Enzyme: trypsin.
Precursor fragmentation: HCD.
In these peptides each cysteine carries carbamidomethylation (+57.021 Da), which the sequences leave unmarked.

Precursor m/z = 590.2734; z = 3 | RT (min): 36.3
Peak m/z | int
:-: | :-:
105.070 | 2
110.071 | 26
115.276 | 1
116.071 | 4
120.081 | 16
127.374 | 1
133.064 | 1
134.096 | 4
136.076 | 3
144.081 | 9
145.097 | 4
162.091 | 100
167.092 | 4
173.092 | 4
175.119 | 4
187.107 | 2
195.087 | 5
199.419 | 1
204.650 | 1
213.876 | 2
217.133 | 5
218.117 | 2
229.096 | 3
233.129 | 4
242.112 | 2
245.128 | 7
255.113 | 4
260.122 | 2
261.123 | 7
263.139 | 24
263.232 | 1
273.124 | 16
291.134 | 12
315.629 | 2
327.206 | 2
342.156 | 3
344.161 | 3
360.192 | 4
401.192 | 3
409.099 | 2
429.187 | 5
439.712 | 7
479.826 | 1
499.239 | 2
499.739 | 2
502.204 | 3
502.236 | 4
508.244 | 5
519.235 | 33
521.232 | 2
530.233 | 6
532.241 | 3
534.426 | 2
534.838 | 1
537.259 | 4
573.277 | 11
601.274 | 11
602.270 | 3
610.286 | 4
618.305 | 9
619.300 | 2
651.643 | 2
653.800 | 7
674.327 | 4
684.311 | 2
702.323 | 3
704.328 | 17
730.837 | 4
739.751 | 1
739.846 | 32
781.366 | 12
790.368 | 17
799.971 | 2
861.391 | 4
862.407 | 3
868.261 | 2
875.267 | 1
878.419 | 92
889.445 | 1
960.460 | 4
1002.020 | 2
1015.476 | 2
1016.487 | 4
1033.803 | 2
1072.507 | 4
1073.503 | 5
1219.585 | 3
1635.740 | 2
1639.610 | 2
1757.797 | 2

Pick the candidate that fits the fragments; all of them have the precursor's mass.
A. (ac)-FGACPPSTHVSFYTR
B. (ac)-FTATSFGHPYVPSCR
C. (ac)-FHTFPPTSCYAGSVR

Choice B, (ac)-FTATSFGHPYVPSCR. Number of matched b and y ions: 2 for A, 18 for B and 2 for C.

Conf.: near certain
Matched peaks: a1 = 162.091 | y7 = 878.419 | y4 = 519.235 | y13²⁺ = 739.846 | Imm-H = 110.071 | a2 = 263.139 | y14²⁺ = 790.368 | y12²⁺ = 704.328 | b2-H2O = 273.124 | Imm-F = 120.081 | b2 = 291.134 | y6 = 781.366 | y5-NH3 = 601.274 | y5 = 618.305 | y11²⁺ = 653.800 | internal PY = 261.123 | y7²⁺ = 439.712 | y8²⁺ = 508.244 | internal SFGH = 429.187 | internal GH = 195.087 | internal PY-CO = 233.129 | b12²⁺ = 674.327 | y7-NH3 = 861.391 | internal GH-CO = 167.092 | y1 = 175.119 | internal TA-CO = 145.097 | y13-H2O²⁺ = 730.837 | internal PYV = 360.192 | y10²⁺ = 610.286 | internal TA = 173.092 | y9 = 1072.507 | b3-H2O = 344.161 | internal FGH = 342.156 | b5-H2O = 532.241 | y10 = 1219.585 | y4-NH3 = 502.204 | Imm-Y = 136.076 | y4²⁺ = 260.122 | y8 = 1015.476 | y8-H2O²⁺+i = 499.739 | y8-H2O²⁺ = 499.239